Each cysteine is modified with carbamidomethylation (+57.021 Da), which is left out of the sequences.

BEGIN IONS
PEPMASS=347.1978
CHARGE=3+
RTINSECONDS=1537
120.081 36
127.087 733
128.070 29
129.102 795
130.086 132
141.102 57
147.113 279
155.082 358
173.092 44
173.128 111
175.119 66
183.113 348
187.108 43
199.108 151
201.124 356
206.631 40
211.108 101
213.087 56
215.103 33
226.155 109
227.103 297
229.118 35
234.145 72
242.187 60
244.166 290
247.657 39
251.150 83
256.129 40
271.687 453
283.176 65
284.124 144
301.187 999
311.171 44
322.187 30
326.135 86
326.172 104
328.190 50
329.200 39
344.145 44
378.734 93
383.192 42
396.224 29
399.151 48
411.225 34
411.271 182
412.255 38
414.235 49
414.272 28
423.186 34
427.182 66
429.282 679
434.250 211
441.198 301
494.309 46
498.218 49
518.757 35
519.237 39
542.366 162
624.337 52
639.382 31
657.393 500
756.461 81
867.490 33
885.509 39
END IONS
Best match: GPEVDIKGPK
Conf.: highly likely
Formula: C46H78N12O15 | Matched intensity: 85% | Bond coverage: 9 of 9
Peak annotations: 127.087 -> a2, 129.102 -> y1-H2O, 130.086 -> y1-NH3, 147.113 -> y1, 155.082 -> b2, 187.108 -> internal VD-CO, 199.108 -> internal PE-CO, 201.124 -> internal EV-CO, 206.631 -> y4-NH3++, 211.108 -> internal EV-H2O, 215.103 -> internal VD, 226.155 -> y2-H2O, 227.103 -> internal PE, 229.118 -> internal EV, 242.187 -> internal IK, 244.166 -> y2, 256.129 -> a3, 271.687 -> y5++, 283.176 -> y3-H2O, 284.124 -> b3, 301.187 -> y3, 326.135 -> internal EVD-H2O, 326.172 -> internal PEV, 328.190 -> y9+++, 329.200 -> y6++, 344.145 -> internal EVD, 378.734 -> y7++, 383.192 -> b4, 411.271 -> y4-H2O, 412.255 -> y4-NH3, 414.235 -> internal DIKG, 429.282 -> y4, 434.250 -> y8-H2O++, 441.198 -> internal PEVD, 498.218 -> b5, 542.366 -> y5, 639.382 -> y6-H2O, 657.393 -> y6, 756.461 -> y7, 867.490 -> y8-H2O, 885.509 -> y8

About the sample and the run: Sample source (organism): Homo sapiens. The sample: clinical group: histologically normal; time: adult; material: pancreas; extract: basic reversed-phase peptide fractionation; method: basic reversed-phase fractionation, LTQ Orbitrap Elite; fraction: 19. The enzyme used for digestion was trypsin. The peptide ions were fragmented by HCD.